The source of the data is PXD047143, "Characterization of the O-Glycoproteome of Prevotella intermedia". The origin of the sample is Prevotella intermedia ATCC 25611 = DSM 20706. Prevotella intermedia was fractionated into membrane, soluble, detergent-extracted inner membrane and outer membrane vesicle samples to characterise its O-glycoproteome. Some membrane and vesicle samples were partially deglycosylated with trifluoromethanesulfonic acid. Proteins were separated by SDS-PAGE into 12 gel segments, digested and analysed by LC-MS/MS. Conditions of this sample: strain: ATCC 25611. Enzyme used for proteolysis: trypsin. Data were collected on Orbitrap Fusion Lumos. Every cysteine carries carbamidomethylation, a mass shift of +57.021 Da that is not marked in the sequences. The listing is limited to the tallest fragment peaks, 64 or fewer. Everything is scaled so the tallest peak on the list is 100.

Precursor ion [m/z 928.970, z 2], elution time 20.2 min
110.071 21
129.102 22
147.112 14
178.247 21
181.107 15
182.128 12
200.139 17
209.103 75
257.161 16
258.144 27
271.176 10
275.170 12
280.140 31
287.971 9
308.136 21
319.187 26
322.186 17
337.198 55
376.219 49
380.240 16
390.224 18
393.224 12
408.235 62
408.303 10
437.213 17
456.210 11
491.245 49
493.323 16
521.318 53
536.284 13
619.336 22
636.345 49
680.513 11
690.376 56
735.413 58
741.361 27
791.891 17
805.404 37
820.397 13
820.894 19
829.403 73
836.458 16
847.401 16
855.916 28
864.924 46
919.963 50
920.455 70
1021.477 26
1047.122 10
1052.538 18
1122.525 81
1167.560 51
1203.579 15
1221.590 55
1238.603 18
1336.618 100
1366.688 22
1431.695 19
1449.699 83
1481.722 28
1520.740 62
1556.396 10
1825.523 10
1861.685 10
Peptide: KAHAIDVTTDDAKDTQK (firm)
Monoisotopic mass: 1855.9276 Da | Matched intensity: 93% | Backbone bonds with an ion: 15 of 16 | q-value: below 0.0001
Annotated peaks:
110.071 21 imm(H)
129.102 22 y1-H2O
147.112 14 y1
178.247 21 ?
181.107 15 AH-CO internal
182.128 12 b2-H2O
200.139 17 b2
209.103 75 AH internal
257.161 16 y2-H2O
258.144 27 y2-NH3
271.176 10 ?
275.170 12 y2
280.140 31 AHA internal
287.971 9 ?
308.136 21 ?
319.187 26 b3-H2O
322.186 17 HAI internal
337.198 55 b3
376.219 49 y3
380.240 16 a4
390.224 18 b4-H2O
393.224 12 AHAI internal
408.235 62 b4
408.303 10 ?
437.213 17 HAID internal
456.210 11 ?
491.245 49 y4
493.323 16 a5
521.318 53 b5
536.284 13 ?
619.336 22 y5
636.345 49 b6
680.513 11 ?
690.376 56 y6
735.413 58 b7
741.361 27 b14++
791.891 17 b15++
805.404 37 y7
820.397 13 y15-H2O++
820.894 19 y15-NH3++
829.403 73 y15++
836.458 16 b8
847.401 16 b16-NH3++
855.916 28 b16++
864.924 46 y16++
919.963 50 parent-H2O++
920.455 70 parent-NH3++
1021.477 26 y9
1047.122 10 ?
1052.538 18 b10
1122.525 81 y10
1167.560 51 b11
1203.579 15 y11-H2O
1221.590 55 y11
1238.603 18 b12
1336.618 100 y12
1366.688 22 b13
1431.695 19 y13-H2O
1449.699 83 y13
1481.722 28 b14
1520.740 62 y14
1556.396 10 ?
1825.523 10 ?
1861.685 10 ?